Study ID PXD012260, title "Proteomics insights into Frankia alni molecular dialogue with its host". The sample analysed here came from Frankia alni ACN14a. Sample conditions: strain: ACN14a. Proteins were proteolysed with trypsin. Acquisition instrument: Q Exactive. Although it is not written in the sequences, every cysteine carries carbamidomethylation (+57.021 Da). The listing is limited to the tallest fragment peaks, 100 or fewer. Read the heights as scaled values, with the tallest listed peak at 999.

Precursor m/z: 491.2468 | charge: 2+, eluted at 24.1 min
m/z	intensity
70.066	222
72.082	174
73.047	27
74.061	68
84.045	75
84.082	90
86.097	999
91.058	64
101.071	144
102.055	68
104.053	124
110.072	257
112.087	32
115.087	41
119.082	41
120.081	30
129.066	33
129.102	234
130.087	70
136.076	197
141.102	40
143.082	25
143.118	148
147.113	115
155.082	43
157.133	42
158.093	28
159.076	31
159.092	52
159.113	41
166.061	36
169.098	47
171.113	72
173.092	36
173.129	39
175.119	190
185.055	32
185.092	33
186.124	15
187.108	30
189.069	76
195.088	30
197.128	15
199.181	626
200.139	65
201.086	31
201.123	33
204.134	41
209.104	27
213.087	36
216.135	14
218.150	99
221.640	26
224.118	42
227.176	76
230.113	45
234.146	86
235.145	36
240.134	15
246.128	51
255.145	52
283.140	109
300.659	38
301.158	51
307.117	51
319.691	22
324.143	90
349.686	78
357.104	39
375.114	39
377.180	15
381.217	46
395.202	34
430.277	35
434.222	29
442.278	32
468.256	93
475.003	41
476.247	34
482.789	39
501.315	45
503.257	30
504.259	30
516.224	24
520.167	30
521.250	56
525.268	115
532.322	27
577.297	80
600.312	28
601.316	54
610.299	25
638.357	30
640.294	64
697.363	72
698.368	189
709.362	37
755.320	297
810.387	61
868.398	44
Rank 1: LIDDGSYAK (prob. 99%)
Mods: none
Chemical formula: C43H68N10O16
Monoisotopic mass: 980.4815 Da
Backbone bonds with an ion: 7 of 8
From protein: Arginine transport protein (ABC superfamily, peri_bind) (FRAAL5986, Q0RD62)
Position in protein: 209-217
Measured neutral mass: 980.479 Da
Stretches of unproven order: G5-S6
Peak annotations: 147.113: y1 | 218.150: y2 | 381.217: y3 | 525.268: y5 | 640.294: y6 | 755.320: y7 | 868.398: y8 | 227.176: b2 | 129.102: y1-H2O | 130.087: y1-NH3 | 200.139: y2-H2O | 201.123: y2-NH3 | 199.181: a2 | 375.114: DDGS internal | 84.082: imm(K-NH3) | 86.097: imm(L/I) | 136.076: imm(Y)